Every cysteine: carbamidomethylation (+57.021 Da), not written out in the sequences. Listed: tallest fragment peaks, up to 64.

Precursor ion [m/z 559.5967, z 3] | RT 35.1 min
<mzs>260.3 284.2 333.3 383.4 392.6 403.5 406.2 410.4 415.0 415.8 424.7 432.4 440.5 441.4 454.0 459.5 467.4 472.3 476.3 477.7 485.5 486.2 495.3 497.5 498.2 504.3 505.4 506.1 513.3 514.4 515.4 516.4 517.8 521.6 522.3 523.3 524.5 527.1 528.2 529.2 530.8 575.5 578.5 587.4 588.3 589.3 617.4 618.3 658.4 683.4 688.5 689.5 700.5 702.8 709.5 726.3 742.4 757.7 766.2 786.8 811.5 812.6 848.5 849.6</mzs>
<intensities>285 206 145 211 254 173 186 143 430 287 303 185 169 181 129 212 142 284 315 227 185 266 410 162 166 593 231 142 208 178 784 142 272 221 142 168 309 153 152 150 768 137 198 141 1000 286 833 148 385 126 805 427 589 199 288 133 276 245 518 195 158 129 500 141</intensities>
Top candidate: SGEKGEPGSCALDEIK (99%)
Chemical formula: C68H113N19O28S
Explained intensity: 45%
Bond coverage: 8 of 15
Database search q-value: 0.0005
Neutral mass: 1675.768 Da
Fragment matches: 260.3 = y2 | 504.3 = y4 | 617.4 = y5 | 688.5 = y6 | 848.5 = y7 | 588.3 = b6 | 742.4 = b8 | 495.3 = b10^2 | 530.8 = b11^2 | 587.4 = b12^2 | 709.5 = b14^2 | 766.2 = b15^2 | 700.5 = b14-H2O^2 | 505.4 = y4 isotope | 589.3 = b6 isotope | 618.3 = y5 isotope | 689.5 = y6 isotope | 849.6 = y7 isotope

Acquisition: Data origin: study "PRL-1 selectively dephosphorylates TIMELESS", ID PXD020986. The sample under study is from Drosophila melanogaster. The sample: strain: S2; material: cells, immunoprecipitated gel band. The proteins underwent trypsin digestion. Run on LTQ Orbitrap Elite, fragmented with CID. MS2 resolution: low (0.5 m/z tolerance).